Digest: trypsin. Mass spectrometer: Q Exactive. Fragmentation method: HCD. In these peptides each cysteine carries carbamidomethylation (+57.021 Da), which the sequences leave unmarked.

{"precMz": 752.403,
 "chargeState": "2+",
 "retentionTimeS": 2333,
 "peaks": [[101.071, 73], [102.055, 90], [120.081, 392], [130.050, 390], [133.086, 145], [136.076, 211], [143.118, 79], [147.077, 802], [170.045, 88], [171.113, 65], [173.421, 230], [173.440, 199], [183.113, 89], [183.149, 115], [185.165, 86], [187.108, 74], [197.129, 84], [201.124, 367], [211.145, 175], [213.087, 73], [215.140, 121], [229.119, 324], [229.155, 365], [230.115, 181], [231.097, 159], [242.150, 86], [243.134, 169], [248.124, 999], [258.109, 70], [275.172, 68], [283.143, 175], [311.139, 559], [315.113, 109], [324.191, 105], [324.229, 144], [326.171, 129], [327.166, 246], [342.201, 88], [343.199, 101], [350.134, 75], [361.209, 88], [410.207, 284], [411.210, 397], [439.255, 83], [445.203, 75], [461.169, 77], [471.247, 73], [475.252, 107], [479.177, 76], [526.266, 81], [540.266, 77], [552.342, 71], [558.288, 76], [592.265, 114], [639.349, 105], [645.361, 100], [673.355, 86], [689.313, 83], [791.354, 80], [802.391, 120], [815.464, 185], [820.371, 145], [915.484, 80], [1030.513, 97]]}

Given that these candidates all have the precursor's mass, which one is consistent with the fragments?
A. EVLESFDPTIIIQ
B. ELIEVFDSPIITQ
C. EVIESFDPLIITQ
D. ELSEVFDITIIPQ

Result: C, EVIESFDPLIITQ. The b and y ions that match come to 6 for A, 5 for B, 8 for C and 4 for D.

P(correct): 99%
Annotated peaks:
248.124,y2+
147.077,y1+
120.081,imm(F)
130.050,y1-NH3+
201.124,a2+
229.119,b2+
230.115,y2-H2O+
211.145,internal PL
243.134,internal IE
231.097,y2-NH3+
820.371,b7+
324.229,internal PLI
326.171,internal DPL
215.140,internal IT
183.149,internal PL-CO
324.191,b3-H2O+
343.199,y3-H2O+
1030.513,b9+
102.055,a1+
361.209,y3+
342.201,b3+
197.129,internal IT-H2O
439.255,internal DPLI
540.266,b5-H2O+
479.177,internal ESFD
350.134,internal SFD
101.071,imm(Q)
471.247,b4+
213.087,internal DP